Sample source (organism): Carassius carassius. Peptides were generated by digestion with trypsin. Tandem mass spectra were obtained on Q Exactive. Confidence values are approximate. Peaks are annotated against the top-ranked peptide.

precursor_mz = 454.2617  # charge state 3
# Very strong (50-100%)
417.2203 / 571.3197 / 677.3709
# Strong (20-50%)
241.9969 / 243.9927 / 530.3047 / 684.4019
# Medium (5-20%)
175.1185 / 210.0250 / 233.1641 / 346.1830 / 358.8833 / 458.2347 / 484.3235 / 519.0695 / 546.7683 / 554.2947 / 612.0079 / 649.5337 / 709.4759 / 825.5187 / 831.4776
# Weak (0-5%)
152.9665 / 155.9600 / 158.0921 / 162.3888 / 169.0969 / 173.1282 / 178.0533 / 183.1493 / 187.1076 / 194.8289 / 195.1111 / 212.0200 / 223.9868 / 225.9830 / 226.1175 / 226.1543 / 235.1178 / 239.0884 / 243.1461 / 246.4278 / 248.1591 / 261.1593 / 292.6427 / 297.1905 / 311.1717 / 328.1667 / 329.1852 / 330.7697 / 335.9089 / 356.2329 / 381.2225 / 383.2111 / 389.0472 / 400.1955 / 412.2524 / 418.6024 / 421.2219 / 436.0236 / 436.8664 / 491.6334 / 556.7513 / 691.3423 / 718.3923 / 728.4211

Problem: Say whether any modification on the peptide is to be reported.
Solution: The answer is no.

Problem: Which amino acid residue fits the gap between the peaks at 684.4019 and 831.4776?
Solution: The spacing of 147.0757 matches phenylalanine (F), whose residue mass is 147.0684.

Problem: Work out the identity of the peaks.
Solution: 175.1185: y1+ | 346.1830: y3+ | 417.2203: y4+ | 530.3047: y5+ | 677.3709: y6+ | 243.1461: b2+ | 458.2347: b4+ | 571.3197: b5+ | 684.4019: b6+ | 831.4776: b7+ | 158.0921: y1-NH3+ | 400.1955: y4-NH3+ | 226.1175: b2-NH3+ | 554.2947: b5-NH3+ | 233.1641: IF-CO internal | 261.1593: IF internal

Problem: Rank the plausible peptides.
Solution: NKTNLIFIAGNR (confident, 99%)